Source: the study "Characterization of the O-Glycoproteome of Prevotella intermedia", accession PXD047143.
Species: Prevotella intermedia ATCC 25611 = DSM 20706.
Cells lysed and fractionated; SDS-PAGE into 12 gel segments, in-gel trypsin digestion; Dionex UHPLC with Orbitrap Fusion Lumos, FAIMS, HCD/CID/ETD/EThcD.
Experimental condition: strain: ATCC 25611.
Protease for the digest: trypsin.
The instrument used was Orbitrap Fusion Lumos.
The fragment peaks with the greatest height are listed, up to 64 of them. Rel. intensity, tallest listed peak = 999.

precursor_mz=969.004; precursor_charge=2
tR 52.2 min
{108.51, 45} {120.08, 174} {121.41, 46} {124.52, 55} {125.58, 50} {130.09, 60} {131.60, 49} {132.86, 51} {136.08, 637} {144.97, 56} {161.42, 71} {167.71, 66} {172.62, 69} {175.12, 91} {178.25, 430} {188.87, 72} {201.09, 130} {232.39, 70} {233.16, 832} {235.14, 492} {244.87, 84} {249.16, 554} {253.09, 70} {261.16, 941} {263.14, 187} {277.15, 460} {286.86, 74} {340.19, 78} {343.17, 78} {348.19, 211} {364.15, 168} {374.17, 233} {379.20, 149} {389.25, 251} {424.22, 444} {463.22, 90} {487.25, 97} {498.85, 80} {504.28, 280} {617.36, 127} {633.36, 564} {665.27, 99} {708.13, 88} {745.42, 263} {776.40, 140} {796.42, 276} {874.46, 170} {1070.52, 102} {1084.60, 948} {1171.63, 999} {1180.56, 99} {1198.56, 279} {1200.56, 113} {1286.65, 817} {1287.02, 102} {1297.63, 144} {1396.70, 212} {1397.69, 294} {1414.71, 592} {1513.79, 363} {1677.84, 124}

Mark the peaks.
175.12 [y1], 389.25 [y3], 504.28 [y4], 617.36 [y5], 745.42 [y6], 874.46 [y7], 1084.60 [y9], 1171.63 [y10], 1286.65 [y11], 1414.71 [y12], 1513.79 [y13], 261.16 [b2], 424.22 [b3], 487.25 [y4-NH3], 1396.70 [y12-H2O], 1397.69 [y12-NH3], 233.16 [a2], 235.14 [internal YV-CO], 249.16 [internal IY-CO], 263.14 [internal YV], 277.15 [internal IY], 340.19 [internal PLE], 120.08 [imm F], 136.08 [imm Y]

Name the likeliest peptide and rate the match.
FIYVQDSPLEQLDLTR [confident]

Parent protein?
Internalin (CTM50_06185, A0A2D3NB58), residues 139 to 154 (other genes whose proteins hold it: 13).

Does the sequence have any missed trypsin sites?
No site was missed.

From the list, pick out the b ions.
b2 and b3.

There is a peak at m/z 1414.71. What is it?
The ion observed at m/z 1414.71 is y12. It represents the last 12 residues (QDSPLEQLDLTR), charge 1+.